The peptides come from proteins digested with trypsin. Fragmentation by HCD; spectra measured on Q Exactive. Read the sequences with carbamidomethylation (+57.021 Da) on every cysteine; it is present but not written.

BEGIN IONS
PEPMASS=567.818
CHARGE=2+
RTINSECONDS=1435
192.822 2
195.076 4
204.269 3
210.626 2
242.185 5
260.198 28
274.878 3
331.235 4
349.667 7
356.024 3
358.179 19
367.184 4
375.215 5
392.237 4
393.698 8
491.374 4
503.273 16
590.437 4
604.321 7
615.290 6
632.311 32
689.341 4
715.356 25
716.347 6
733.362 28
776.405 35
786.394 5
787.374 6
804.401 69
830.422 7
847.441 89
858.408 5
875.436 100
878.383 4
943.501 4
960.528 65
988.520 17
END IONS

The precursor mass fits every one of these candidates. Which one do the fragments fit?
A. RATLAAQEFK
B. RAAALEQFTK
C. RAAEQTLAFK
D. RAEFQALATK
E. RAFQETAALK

Option E: RAFQETAALK. Matches (b and y ions) = 1 for A, 1 for B, 1 for C, 2 for D and 10 for E.

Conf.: 0.99
Annotated peaks: 260.198 [y2] | 331.235 [y3] | 375.215 [b3] | 503.273 [b4] | 632.311 [b5] | 733.362 [b6] | 367.184 [b6 2+] | 804.401 [b7] | 875.436 [b8] | 988.520 [b9] | 242.185 [y2-H2O] | 615.290 [b5-NH3] | 715.356 [b6-H2O] | 358.179 [b6-H2O 2+] | 786.394 [b7-H2O] | 787.374 [b7-NH3] | 393.698 [b7-H2O 2+] | 858.408 [b8-NH3] | 604.321 [a5] | 776.405 [a7] | 847.441 [a8] | 960.528 [a9]